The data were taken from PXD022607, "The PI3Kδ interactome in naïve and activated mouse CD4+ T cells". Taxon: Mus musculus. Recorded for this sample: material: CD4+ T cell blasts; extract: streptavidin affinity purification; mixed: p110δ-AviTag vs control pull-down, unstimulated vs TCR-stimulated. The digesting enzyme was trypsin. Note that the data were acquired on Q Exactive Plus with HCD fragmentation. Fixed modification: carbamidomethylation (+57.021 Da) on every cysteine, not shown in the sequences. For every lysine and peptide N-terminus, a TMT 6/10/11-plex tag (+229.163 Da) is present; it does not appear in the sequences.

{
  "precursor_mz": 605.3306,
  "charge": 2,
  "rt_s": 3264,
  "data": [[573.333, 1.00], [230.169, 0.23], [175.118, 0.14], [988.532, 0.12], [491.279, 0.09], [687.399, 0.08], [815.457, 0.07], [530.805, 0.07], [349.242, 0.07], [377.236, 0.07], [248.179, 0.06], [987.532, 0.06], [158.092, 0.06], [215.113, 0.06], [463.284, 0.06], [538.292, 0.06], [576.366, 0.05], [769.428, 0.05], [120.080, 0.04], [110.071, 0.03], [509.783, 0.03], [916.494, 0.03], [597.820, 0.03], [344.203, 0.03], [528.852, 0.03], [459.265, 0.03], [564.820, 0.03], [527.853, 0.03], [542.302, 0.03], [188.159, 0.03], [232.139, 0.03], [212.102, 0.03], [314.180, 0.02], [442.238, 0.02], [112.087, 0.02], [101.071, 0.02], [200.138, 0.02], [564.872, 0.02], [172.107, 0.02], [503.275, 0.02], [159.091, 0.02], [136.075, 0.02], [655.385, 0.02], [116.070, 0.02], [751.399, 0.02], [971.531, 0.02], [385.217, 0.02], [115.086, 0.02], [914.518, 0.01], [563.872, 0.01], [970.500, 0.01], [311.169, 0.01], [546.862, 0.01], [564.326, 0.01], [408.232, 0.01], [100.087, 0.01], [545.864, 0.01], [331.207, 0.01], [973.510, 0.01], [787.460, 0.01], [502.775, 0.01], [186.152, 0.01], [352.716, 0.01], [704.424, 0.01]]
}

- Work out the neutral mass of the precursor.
  Subtract 1.00728 from the m/z and multiply the result by 2: 1208.647 Da.

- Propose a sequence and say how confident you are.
  FNLM[Oxidation]QVGR (near certain)

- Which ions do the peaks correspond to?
  precursor-CH4SO++ at 573.333, tag ion at 230.169, y(1) at 175.118, b(2) at 491.279, b(4)-CH4SO at 687.399, b(5)-CH4SO at 815.457, a(1) at 349.242, b(1) at 377.236, y(1)-NH3 at 158.092, y(2)-NH3 at 215.113, a(2) at 463.284, a(3) at 576.366, y(7)-CH4SO at 769.428, imm. F at 120.080, y(4) at 459.265, y(5)-CH4SO at 542.302, y(2) at 232.139, y(3)-NH3 at 314.180, y(4)-NH3 at 442.238, imm. R-NH3 at 112.087, imm. Q at 101.071, y(6)-CH4SO at 655.385, b(4) at 751.399, y(3) at 331.207